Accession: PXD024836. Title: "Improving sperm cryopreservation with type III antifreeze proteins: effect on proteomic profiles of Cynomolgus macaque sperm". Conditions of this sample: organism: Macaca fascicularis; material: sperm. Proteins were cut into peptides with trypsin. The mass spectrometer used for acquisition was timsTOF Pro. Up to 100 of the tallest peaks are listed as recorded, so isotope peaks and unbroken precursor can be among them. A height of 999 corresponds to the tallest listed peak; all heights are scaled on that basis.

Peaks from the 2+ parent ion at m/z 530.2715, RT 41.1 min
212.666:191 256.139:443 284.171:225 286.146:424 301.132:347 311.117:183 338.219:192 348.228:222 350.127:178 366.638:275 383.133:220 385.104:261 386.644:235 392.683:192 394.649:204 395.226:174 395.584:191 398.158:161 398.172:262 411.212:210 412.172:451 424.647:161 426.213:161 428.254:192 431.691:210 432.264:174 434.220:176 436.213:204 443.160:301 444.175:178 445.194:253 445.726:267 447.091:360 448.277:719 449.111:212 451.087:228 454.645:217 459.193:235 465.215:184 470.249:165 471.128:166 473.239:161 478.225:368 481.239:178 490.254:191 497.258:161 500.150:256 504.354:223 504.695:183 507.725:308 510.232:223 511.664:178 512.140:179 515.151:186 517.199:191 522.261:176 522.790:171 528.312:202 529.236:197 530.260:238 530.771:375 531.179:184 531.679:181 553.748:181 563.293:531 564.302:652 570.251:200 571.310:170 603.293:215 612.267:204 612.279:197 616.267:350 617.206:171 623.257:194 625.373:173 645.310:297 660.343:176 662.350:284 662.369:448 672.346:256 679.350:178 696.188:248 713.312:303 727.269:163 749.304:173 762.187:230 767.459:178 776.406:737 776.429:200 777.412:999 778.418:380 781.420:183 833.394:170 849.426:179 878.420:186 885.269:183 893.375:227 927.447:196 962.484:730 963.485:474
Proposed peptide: PWNVDTLSK
Chance of being right: 0.99
Other possibilities: none in contention
Molecular formula: C48H74N12O15; Theoretical neutral mass: 1058.5397 Da; Precursor mass error: -10.6 ppm; Bonds covered: 6 of 8; Precursor neutral mass: 1058.528 Da
Ion assignments:
- 448.277: y4
- 563.293: y5
- 662.369: y6
- 776.406: y7
- 962.484: y8
- 398.172: b3
- 497.258: b4
- 612.279: b5
- 713.312: b6
- 473.239: y8-17^2
- 256.139: a2
- 963.485: y8 iso1